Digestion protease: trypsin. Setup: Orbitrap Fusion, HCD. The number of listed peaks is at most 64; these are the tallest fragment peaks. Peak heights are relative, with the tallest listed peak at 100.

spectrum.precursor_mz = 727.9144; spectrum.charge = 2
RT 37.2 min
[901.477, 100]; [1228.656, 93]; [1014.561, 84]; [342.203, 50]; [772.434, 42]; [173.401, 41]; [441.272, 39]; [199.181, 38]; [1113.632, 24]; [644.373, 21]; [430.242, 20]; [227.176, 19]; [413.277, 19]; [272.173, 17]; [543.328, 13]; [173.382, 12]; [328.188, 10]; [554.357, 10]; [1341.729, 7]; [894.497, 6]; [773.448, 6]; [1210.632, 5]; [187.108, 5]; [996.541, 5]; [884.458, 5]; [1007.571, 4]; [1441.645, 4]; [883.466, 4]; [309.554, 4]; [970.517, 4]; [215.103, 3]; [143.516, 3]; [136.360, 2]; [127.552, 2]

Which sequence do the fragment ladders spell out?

The precursor's neutral mass is 1453.814 Da, given m/z 727.9144 and charge 2+.

y-ion ladder, read starting at the C-terminus, from H2O plus a proton (19.018):
y2 272.173: +253.155 = a mass that would fit P + R
y4 430.242: +158.069 = a mass that would fit A + S, or G + T
y5 543.328: +113.086 = L/I
y6 644.373: +101.045 = T
y7 772.434: +128.061 = Q
y8 901.477: +129.043 = E
y9 1014.561: +113.084 = L/I
y10 1113.632: +99.071 = V
y11 1228.656: +115.024 = D
Difference between MH+ and the last y ion: 226.17 = a gap consistent with L/I + L/I

b ions: N-terminus first, starting mass one proton (1.007):
b2 227.176: +226.169 = a gap consistent with L/I + L/I
b3 342.203: +115.027 = D
b4 441.272: +99.069 = V
b5 554.357: +113.085 = L/I

From these steps alone: <226.169>DVLEQTL<158.069><253.155>. I and L are not distinguished.

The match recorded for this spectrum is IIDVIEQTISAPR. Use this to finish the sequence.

226.169 Da is II, whose residues add up to 226.168.
158.069 Da is SA, whose residues add up to 158.069.
253.155 Da is PR, whose residues add up to 253.154.
The peptide's calculated mass is 1453.814 Da.

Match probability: 0.99
Explained peaks: internal DV-CO = 187.108; a2 = 199.181; internal DV = 215.103; b2 = 227.176; y2 = 272.173; internal IDV = 328.188; b3 = 342.203; a4 = 413.277; y4 = 430.242; b4 = 441.272; y5 = 543.328; b5 = 554.357; y6 = 644.373; y7 = 772.434; y8-H2O = 883.466; y8-NH3 = 884.458; b8-H2O = 894.497; y8 = 901.477; y9-H2O = 996.541; b9-H2O = 1007.571; y9 = 1014.561; y10 = 1113.632; y11 = 1228.656